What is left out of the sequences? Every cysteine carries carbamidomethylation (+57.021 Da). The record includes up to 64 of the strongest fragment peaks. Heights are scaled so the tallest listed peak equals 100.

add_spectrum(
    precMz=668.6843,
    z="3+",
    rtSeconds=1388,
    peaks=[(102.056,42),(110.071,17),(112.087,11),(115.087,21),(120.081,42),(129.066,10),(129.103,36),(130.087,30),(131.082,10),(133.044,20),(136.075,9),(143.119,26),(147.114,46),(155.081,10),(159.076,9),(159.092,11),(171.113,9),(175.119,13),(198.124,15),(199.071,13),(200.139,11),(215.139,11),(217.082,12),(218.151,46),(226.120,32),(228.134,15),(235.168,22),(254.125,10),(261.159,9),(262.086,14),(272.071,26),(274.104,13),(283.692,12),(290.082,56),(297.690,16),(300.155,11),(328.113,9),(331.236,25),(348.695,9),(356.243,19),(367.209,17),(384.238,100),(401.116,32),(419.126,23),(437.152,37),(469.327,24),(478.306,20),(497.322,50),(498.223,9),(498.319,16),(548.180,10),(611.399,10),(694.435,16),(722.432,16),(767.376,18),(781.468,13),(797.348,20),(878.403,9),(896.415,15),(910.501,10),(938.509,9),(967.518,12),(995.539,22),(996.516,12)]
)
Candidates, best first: {"LNRIPQSEGLECEFLAK": "99%"}
Modified residues: only the fixed ones
Molecular formula: C87H142N24O28S
Monoisotopic mass: 2003.0146 Da
Intensity explained: 77%
Bond coverage: 13 of 16
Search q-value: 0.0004
Observed mass: 2003.031 Da
Order not fixed by the main ion series: L1-N2, S7-E8, C12-E13
Peak identities:
immonium E 102.056
immonium R-NH3 112.087
immonium F 120.081
y1-H2O 129.103
y1-NH3 130.087
immonium C(cam) 133.044
internal GL-CO 143.119
y1 147.114
internal GL 171.113
internal PQ-CO 198.124
internal SE-H2O 199.071
a2 200.139
internal SE 217.082
y2 218.151
internal PQ 226.120
b2 228.134
internal FL 261.159
internal EC-CO 262.086
internal EC-H2O 272.071
internal SEG 274.104
internal EC 290.082
b5^2 297.690
internal EGL 300.155
y3 331.236
a3 356.243
b3-NH3 367.209
b3 384.238
internal ECE-H2O 401.116
internal ECE 419.126
internal CEF 437.152
a4 469.327
y4 478.306
b4 497.322
a6 694.435
b6 722.432
y6 767.376
y7-H2O 878.403
y7 896.415
b8 938.509
b9 995.539

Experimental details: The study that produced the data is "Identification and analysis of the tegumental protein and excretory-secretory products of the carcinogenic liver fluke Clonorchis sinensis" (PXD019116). Species listed for the study: Rattus norvegicus and Clonorchis sinensis. Sample details: time: adult stage. Proteins were digested with trypsin. The measurements were made on LTQ Orbitrap Elite.